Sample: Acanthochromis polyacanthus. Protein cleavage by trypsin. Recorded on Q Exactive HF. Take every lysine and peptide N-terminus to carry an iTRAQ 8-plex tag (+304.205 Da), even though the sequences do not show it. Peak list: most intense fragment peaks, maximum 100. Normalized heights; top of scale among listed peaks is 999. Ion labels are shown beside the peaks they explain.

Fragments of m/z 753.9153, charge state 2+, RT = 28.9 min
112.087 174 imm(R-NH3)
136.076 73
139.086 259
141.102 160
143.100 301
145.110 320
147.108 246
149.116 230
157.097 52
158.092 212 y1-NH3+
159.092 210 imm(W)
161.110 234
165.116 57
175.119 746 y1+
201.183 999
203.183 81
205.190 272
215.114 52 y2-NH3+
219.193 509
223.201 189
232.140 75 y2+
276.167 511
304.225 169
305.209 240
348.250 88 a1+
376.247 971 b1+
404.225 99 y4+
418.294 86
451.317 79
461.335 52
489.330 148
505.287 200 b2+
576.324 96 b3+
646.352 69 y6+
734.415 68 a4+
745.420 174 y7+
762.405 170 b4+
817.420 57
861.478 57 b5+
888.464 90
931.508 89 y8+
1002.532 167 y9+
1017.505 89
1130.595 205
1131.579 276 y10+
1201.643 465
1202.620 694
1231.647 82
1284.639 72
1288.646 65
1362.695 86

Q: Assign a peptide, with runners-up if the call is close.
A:
1. AEAWVLETAGR | 99%

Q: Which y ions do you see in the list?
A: y1, y2, y4, y6, y7, y8, y9 and y10.

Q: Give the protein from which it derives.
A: Secernin-2 (A0A3Q1E9D5), residues 181 to 191; number of other genes with the same peptide: 1.

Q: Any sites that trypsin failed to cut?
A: Missed cleavages: none.

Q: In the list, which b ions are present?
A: b1, b2, b3, b4 and b5.